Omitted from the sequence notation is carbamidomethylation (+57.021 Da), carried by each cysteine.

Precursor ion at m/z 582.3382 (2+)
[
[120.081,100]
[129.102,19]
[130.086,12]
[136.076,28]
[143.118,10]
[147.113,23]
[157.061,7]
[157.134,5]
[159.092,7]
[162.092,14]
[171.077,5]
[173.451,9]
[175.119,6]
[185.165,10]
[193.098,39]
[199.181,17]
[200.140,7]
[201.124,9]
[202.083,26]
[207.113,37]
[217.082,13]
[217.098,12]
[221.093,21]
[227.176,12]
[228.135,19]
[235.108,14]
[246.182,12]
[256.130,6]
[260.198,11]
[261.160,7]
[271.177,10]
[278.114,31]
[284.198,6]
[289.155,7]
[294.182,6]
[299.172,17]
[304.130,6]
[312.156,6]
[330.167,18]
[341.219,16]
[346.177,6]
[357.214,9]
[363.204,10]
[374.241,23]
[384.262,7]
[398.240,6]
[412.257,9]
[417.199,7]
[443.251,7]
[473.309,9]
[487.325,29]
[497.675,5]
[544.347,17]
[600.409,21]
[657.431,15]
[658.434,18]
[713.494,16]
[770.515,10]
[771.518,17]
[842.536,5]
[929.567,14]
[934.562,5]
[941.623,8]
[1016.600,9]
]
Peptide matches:
  FSSELILNLK | confident, 99%
Theoretical neutral mass: 1162.6598 Da
Precursor mass error: +1.8 ppm
Share of listed intensity explained: 45%
Backbone bonds with an ion: 9 of 9
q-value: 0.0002
Source protein: Lon protease (lon, Q8RHK0)
Measured neutral mass: 1162.662 Da
Order not fixed by the main ion series: none
Fragment matches:
imm(F) 120.081
y1-H2O 129.102
y1-NH3 130.086
y1 147.113
a2 207.113
b2-H2O 217.098
b2 235.108
y2 260.198
b3-H2O 304.130
internal-SEL-H2O 312.156
internal-SEL 330.167
internal-ILN 341.219
y3-NH3 357.214
y3 374.241
internal-SSEL 417.199
internal-SELI 443.251
y4 487.325
y5 600.409
y6 713.494
y7 842.536
y8 929.567
y9 1016.600
Apparently also in the isolation window: GYGLLIAGGIVK (2+, m/z 580.86): b2 221.093, y2 246.182, b3 278.114, y5 473.309, y6 544.347, y7 657.431, y8 770.515

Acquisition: Species: Fusobacterium nucleatum subsp. nucleatum ATCC 23726. The sample: strain: ATCC 23726; material: cells; genome: NZ_CP028109.1. The peptides result from digestion with trypsin. Instrument used: Orbitrap Fusion. Fragmentation used: HCD.